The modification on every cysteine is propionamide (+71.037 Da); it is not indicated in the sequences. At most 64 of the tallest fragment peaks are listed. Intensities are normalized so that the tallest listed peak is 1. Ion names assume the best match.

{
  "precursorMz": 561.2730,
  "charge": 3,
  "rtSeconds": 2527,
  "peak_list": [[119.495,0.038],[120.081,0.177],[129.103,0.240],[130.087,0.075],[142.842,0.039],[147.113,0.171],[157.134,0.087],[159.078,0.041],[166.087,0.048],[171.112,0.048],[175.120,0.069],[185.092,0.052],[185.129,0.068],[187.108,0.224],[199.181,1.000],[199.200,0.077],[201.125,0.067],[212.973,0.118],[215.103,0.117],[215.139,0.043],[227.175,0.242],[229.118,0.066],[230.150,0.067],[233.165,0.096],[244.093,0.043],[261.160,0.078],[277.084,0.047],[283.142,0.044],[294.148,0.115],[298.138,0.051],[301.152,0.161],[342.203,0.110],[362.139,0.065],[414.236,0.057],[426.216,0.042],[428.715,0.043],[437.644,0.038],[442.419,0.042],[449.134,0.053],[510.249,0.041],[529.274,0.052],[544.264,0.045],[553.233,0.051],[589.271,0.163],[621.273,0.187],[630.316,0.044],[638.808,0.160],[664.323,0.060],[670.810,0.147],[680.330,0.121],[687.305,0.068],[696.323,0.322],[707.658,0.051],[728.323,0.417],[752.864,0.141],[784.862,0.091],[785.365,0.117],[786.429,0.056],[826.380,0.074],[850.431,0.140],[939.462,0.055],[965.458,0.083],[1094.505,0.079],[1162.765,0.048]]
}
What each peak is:
m/z 147.113: y(1)
m/z 294.148: y(2)
m/z 680.330: y(5)
m/z 850.431: y(7)
m/z 965.458: y(8)
m/z 1094.505: y(9)
m/z 621.273: y(10)++
m/z 670.810: y(11)++
m/z 728.323: y(12)++
m/z 784.862: y(13)++
m/z 227.175: b(2)
m/z 342.203: b(3)
m/z 630.316: b(11)++
m/z 129.103: y(1)-H2O
m/z 130.087: y(1)-NH3
m/z 230.150: y(2)-CH4SO
m/z 589.271: y(10)-CH4SO++
m/z 638.808: y(11)-CH4SO++
m/z 696.323: y(12)-CH4SO++
m/z 752.864: y(13)-CH4SO++
m/z 199.181: a(2)
m/z 171.112: GL internal
m/z 187.108: DV-CO internal
m/z 201.125: LD-CO internal
m/z 215.103: DV internal
m/z 229.118: LD internal
m/z 277.084: M(ox)E internal
m/z 362.139: DVM(ox) internal
m/z 414.236: DGLK internal
m/z 449.134: M(ox)EDG internal
m/z 785.365: y(13)++ isotope
Potential peptides:
- LLDVM(ox)EDGLKEEM(ox)K (prob. 99%)
Modifications: oxidation on M5 and oxidation on M13
Formula: C70H120N16O27S2
Calculated mass: 1680.7950 Da
Error: +1.3 ppm
Intensity explained: 70%
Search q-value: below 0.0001
Stretches of unproven order: G8-L9, K10-E11

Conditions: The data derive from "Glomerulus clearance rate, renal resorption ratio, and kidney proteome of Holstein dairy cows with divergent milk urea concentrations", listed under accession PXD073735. Sample: Bos taurus. The sample: strain: German Holstein; material: kidney cortex and medulla; medium: total mixed ration, 15% crude protein. Enzyme used for proteolysis: trypsin. Instrument | Q Exactive HF.